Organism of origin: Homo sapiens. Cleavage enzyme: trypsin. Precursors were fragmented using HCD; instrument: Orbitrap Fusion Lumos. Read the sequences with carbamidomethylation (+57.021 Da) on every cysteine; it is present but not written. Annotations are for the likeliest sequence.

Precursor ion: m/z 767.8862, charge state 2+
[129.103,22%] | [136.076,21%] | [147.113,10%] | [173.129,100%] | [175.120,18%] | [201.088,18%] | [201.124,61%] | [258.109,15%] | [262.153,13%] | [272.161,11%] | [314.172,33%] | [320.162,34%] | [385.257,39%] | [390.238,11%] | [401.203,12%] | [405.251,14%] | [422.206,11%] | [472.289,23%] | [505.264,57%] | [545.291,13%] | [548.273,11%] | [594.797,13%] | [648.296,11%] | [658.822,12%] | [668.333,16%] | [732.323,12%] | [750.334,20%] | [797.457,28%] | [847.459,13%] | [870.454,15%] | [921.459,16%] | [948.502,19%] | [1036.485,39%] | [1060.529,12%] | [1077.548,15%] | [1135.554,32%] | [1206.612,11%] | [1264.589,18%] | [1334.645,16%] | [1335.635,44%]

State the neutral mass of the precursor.
The value is 1533.758 Da, the product of (m/z − 1.00728) and 2.

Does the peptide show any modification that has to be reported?
Negative.

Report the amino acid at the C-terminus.
Lysine [K].

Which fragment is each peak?
ion	m/z
y1-H2O	129.10
y1	147.11
a2	173.13
b2	201.12
y3	390.24
y10-NH3²⁺	594.80
y11-H2O²⁺	658.82
y7	847.46
y8	948.50
y9-NH3	1060.53
y9	1077.55
y11	1334.65

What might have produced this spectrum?
SLEQETSQLEKDK, almost certain

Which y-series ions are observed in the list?
y1, y3, y7, y8, y9 and y11.

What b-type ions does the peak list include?
b2.

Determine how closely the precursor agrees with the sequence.
Computed m/z 767.8834, giving +3.7 ppm error.